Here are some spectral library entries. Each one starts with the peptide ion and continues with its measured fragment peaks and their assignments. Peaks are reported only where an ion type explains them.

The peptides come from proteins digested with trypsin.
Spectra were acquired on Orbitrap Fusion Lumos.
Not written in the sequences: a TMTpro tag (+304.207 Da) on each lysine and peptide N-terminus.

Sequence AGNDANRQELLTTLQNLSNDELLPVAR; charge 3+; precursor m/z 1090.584
```text
175.119; 254 y1
246.156; 99 y2
376.252; 207 b1
425.249; 234 y4-NH3
442.277; 882 y4
502.265; 156 b7²⁺
547.317; 79 b3
555.360; 225 y5
622.303; 147 b9-NH3²⁺
630.815; 360 b9²⁺
662.343; 505 b4
668.444; 340 y6
687.357; 233 b10²⁺
733.380; 73 b5
743.900; 404 b11²⁺
785.416; 76 b12-H2O²⁺
794.424; 315 b12²⁺
797.486; 863 y7
835.941; 265 b13-H2O²⁺
844.947; 416 b13²⁺
847.418; 96 b6
892.484; 208 y16²⁺
901.489; 244 b14²⁺
912.513; 170 y8
965.518; 462 b15²⁺
1022.540; 495 b16²⁺
1079.083; 322 b17²⁺
1084.913; 1000 precursor-NH3³⁺
1113.588; 693 y10
1122.601; 110 b18²⁺
1226.673; 222 y11
1228.621; 110 b20-NH3²⁺
1237.131; 300 b20²⁺
1296.197; 121 y23-NH3²⁺
1301.653; 177 b21²⁺
1304.704; 688 y23²⁺
1340.713; 394 y12
1358.199; 112 b22²⁺
1358.695; 238 b22²⁺+i
1414.740; 153 b23²⁺
1447.756; 124 y26²⁺
1451.757; 128 y13-NH3
1468.771; 276 y13
1486.799; 95 b11
1682.916; 70 y15
1683.915; 96 y15+i
1783.955; 94 y16
1784.956; 133 b14-NH3
1897.039; 72 y17
```
Est. probability: 0.99

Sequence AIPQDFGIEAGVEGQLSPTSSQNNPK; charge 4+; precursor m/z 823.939
```text
120.081; 109 Imm-F
268.130; 46 int(GVE-H2O)
274.690; 100 y2²⁺
286.138; 34 int(GVE)
297.119; 68 int(EGQ-H2O)
300.156; 53 int(GIE)
305.213; 45 intact tag
315.129; 71 int(EGQ)
341.145; 213 int(PQD)
376.252; 197 b1
428.215; 38 int(EGQL)
451.321; 260 y1
489.335; 928 b2
545.234; 65 int(PQDFG)
548.372; 1000 y2
630.329; 72 y9-NH3²⁺
638.847; 156 y9²⁺
662.416; 82 y3
682.362; 42 y10²⁺
682.862; 50 y10²⁺+i
714.449; 161 b4
776.456; 102 y4
829.474; 323 b5
976.544; 124 b6
991.545; 53 y6
1033.563; 329 b7
1078.582; 52 y7
1146.648; 126 b8
1275.698; 71 b9
1276.681; 161 y9
1363.715; 43 y10
```
Est. probability: 0.99